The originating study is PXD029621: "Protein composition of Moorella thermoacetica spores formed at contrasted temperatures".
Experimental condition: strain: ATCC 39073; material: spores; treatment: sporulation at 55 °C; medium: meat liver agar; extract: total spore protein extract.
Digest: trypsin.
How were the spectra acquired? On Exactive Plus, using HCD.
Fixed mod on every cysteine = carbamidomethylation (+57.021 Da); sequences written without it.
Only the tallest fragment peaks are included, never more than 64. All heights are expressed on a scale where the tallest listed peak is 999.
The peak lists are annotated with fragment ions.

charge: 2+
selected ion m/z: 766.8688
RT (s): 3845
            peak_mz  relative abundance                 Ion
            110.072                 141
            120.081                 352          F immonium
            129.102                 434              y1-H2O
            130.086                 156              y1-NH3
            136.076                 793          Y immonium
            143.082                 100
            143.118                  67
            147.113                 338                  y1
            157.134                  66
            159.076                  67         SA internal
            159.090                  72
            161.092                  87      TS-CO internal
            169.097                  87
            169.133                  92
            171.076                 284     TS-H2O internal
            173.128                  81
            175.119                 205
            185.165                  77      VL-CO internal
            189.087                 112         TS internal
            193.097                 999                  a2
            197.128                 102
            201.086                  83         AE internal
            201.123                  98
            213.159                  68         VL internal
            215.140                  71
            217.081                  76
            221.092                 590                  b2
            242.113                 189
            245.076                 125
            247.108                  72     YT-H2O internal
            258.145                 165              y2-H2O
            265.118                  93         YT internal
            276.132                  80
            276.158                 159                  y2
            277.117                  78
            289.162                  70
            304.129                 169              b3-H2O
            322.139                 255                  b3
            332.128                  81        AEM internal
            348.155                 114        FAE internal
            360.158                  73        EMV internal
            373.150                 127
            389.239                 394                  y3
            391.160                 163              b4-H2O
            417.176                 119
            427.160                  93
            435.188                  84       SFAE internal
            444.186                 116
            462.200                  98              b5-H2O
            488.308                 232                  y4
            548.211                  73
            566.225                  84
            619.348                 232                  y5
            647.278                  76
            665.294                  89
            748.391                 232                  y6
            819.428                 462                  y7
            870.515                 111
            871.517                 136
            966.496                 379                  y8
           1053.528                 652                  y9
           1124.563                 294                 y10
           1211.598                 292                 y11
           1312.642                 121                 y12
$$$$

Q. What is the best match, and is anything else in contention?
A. GYTSASFAEMVLEK - 99%

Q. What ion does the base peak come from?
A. What appears at m/z 193.097 is a2, namely the first 2 residues (GY), charge 1+, minus CO.

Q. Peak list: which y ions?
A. y1, y2, y3, y4, y5, y6, y7, y8, y9, y10, y11 and y12.

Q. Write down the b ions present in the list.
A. b2 and b3.

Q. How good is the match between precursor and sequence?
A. +0.1 ppm, based on a calculated m/z of 766.8687.